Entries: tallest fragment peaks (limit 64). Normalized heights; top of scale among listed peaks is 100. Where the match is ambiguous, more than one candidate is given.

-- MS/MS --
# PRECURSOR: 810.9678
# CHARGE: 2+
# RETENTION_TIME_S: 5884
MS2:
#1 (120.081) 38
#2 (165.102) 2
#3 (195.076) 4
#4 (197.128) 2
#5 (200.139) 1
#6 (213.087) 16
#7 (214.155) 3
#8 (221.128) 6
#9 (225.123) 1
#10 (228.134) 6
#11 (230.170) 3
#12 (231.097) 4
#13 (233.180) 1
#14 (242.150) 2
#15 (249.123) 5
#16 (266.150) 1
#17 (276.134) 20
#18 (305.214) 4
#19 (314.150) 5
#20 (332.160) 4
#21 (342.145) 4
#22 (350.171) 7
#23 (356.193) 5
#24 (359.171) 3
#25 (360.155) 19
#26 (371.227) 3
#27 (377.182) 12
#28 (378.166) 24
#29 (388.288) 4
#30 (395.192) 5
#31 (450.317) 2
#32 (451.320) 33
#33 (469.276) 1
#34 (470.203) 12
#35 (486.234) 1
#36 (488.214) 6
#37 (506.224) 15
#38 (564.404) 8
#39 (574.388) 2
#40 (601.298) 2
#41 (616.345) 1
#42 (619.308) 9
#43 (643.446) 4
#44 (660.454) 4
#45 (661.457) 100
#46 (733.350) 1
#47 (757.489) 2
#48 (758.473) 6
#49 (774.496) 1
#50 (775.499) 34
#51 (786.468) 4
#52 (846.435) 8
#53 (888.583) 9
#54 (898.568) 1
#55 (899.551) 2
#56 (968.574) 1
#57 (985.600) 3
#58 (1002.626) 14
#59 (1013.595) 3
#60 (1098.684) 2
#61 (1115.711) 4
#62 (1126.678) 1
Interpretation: (+42.01)-STFQINLNPLK(+304.21) (99%)
Mods: acetylation on the N-terminus and a TMTpro tag on K11
Chemical formula: C68[13C]7H122N16[15N]2O21
Explained intensity: 85%
Order taken from the database: S1-T2
Fragment matches: y1 +K(+304.21) = 451.320 | y2 +L = 564.404 | y3 +P = 661.457 | y4 +N = 775.499 | y5 +L = 888.583 | y6 +N = 1002.626 | y7 +I = 1115.711 | b2 +(+42.01)-ST = 231.097 | b3 +F = 378.166 | b4 +Q = 506.224 | b5 +I = 619.308 | b6 +N = 733.350 | b7 +L = 846.435 | y3-H2O = 643.446 | y4-H2O = 757.489 | y4-NH3 = 758.473 | y6-NH3 = 985.600 | y7-NH3 = 1098.684 | b2-H2O = 213.087 | b3-H2O = 360.155 | b4-H2O = 488.214 | b5-H2O = 601.298 | a3 = 350.171 | int IN-CO = 200.139 | int QI-CO = 214.155 | int TF-CO = 221.128 | int IN = 228.134 | int QI = 242.150 | int TF = 249.123 | int FQ = 276.134 | int QIN = 356.193 | int TFQ-H2O = 359.171 | int TFQ = 377.182 | int QINL = 469.276 | imm. F = 120.081 | cleaved tag = 305.214

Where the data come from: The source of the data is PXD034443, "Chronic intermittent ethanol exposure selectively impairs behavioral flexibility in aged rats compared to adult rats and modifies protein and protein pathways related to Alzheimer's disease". Biological source: Rattus norvegicus. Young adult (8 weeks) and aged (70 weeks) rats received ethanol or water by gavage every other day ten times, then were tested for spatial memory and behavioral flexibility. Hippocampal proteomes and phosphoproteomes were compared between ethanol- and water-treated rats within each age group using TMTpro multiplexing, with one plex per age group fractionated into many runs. Sample details: material: hippocampus; time: aged (70 weeks old at start); tmt mix: ethanol gavage and water gavage rats; fraction: 11. Protease: trypsin. Mass spectrometer: Q Exactive HF.